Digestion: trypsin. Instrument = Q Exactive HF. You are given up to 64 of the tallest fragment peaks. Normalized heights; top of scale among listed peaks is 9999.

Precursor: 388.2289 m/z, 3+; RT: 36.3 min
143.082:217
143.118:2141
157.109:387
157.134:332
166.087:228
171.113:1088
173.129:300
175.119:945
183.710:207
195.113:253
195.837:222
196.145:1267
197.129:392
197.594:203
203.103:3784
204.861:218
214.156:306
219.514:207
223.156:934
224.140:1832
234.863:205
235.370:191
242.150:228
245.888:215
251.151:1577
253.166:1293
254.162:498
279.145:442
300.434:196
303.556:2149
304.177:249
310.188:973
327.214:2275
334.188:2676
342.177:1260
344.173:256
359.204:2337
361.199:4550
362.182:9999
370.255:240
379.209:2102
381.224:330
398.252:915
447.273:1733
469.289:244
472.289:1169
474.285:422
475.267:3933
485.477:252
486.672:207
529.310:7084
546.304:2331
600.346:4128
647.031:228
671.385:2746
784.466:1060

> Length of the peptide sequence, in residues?
A total of 11 residues.

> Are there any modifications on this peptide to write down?
No modification to report.

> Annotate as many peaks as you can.
143.082 AA internal, 143.118 GI-CO internal, 171.113 GI internal, 203.103 y2, 214.156 a2, 223.156 IH-CO internal, 224.140 b2-H2O, 242.150 b2, 251.151 IH internal, 254.162 RP internal, 327.214 GIR internal, 342.177 y3-NH3, 359.204 y3, 361.199 b3-H2O, 362.182 b3-NH3, 379.209 b3, 398.252 AGIR internal, 472.289 y4, 474.285 b4-H2O, 475.267 b4-NH3, 529.310 y5, 546.304 b5-NH3, 600.346 y6, 671.385 y7, 784.466 y8

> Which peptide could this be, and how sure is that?
QIHLAAGIRPS - 99%

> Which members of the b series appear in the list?
b2 and b3.

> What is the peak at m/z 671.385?
m/z 671.385 is labelled y7, which refers to the last 7 residues (AAGIRPS), charge 1+.

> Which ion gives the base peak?
The peak at m/z 362.182 comes from b3-NH3, that is, the first 3 residues (QIH), charge 1+ after loss of ammonia.

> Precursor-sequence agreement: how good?
Theory gives m/z 388.2279; the error is then +2.6 ppm.